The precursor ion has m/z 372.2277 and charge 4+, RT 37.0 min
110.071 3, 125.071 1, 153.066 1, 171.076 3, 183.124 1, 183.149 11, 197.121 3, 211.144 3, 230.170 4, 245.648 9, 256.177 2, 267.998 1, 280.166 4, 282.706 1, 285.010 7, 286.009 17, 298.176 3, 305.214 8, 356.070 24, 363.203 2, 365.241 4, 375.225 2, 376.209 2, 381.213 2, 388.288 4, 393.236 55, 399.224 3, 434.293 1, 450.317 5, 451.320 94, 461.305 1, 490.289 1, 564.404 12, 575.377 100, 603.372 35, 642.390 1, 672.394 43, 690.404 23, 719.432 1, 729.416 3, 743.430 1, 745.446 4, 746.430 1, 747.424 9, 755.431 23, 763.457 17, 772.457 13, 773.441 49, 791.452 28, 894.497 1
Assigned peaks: 451.32 -> y1 +K(+304.21), 564.40 -> y2 +I, 282.71 -> y2^2, 256.18 -> b2 +RV, 393.24 -> b3 +H, 197.12 -> b3^2, 490.29 -> b4 +P, 245.65 -> b4^2, 603.37 -> b5 +I, 690.40 -> b6 +S, 791.45 -> b7 +T, 434.29 -> y1-17, 375.23 -> b3-18, 376.21 -> b3-17, 672.39 -> b6-18, 773.44 -> b7-18, 365.24 -> a3, 575.38 -> a5, 763.46 -> a7, 183.15 -> PI-28 internal, 211.14 -> PI internal, 280.17 -> PIS-18 internal, 298.18 -> PIS internal, 399.22 -> PIST internal, 110.07 -> imm. H, 305.21 -> cleaved tag
Matches:
* RVHPISTMIK(+304.21) - 0.99
Modified residues: a TMTpro tag on K10; Molecular formula: C60[13C]7H117N17[15N]2O16S; Calculated monoisotopic mass: 1484.8822 Da; Mass error: -0.3 ppm; Matched intensity: 79%; Backbone bonds with an ion: 8 of 9; Precursor neutral mass: 1484.882 Da

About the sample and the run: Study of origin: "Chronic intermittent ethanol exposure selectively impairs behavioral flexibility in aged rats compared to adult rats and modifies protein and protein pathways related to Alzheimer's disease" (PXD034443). This sample is of Rattus norvegicus origin. Recorded for this sample: material: hippocampus; time: young adult (8 weeks old at start); tmt mix: ethanol gavage and water gavage rats; fraction: 8. Proteolytic enzyme: trypsin. The measurements were made on Q Exactive HF.